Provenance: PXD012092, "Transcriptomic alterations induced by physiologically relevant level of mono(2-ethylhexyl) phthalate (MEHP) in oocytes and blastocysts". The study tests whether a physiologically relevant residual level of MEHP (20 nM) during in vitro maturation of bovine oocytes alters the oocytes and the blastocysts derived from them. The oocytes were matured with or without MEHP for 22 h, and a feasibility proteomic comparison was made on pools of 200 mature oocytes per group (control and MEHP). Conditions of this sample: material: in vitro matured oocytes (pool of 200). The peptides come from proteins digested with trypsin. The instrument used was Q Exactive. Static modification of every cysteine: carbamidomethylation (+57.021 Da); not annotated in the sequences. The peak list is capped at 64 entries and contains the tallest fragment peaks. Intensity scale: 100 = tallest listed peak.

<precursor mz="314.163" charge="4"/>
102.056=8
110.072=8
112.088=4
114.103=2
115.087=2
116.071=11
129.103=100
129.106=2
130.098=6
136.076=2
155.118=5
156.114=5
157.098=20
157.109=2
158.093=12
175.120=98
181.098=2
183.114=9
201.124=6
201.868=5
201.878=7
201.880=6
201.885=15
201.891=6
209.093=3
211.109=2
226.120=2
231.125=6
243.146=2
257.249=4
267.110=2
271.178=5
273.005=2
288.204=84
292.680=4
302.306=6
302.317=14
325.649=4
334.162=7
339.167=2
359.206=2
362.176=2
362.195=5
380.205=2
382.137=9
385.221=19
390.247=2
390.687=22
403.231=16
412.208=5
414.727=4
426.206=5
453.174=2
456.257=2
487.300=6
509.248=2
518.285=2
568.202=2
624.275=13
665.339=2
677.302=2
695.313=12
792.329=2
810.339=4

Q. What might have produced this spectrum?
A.
1) GVNKHEDADIR | 99%

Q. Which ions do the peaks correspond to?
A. a(2) (129.103) | y(1) (175.120) | y(2) (288.204) | b(7)(2+) (390.687) | b(2) (157.098) | y(3)-18 (385.221) | y(3) (403.231) | y(1)-17 (158.093) | HED internal (382.137) | H immonium (110.072) | E immonium (102.056) | y(2)-17 (271.178) | b(8)(2+) (426.206) | R-17 immonium (112.088) | HE internal (267.110) | b(5)-18 (518.285) | y(4)-18 (456.257) | y(1)-18 (157.109) | HEDA internal (453.174) | a(3) (243.146) | NKH internal (380.205) | NKHE internal (509.248) | b(6) (665.339)

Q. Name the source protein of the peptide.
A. Beta-glucuronidase (GUSB, A3KMY8), residues 347 to 357 (other genes whose proteins hold it: 1).

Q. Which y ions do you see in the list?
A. y1, y2 and y3.

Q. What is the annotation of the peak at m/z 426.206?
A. The annotation at m/z 426.206 is b(8)(2+), which stands for the first 8 residues (GVNKHEDA), charge 2+.

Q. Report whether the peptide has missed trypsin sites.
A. No cut occurred after K4, so the count is 1.